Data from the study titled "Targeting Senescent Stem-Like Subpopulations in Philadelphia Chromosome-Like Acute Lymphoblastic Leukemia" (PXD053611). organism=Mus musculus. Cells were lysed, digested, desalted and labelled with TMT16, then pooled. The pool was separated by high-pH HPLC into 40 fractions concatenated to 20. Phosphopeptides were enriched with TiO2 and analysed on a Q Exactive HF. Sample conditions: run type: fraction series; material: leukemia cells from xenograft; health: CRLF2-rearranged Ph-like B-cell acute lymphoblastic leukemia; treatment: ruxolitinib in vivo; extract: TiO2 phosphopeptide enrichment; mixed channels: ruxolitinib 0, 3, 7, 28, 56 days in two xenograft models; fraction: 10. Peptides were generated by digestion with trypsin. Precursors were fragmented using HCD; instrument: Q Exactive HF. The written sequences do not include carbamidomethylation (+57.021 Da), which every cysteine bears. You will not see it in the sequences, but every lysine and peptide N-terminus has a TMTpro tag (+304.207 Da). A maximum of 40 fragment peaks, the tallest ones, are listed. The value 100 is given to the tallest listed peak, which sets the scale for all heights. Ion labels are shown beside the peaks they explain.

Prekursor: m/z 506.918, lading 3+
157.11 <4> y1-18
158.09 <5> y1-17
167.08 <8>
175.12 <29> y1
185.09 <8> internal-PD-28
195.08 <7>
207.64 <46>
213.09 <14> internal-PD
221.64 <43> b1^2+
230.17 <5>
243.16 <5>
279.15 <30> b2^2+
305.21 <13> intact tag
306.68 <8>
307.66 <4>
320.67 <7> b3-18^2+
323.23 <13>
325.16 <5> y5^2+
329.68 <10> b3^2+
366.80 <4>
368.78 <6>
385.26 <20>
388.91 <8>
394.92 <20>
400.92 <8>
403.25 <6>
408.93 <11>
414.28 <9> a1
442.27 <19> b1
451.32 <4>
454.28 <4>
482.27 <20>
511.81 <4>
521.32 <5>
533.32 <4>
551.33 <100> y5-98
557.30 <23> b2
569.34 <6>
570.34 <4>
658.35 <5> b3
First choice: HDTPDLS[Phospho]PPR
Assignment confidence: medium, 75%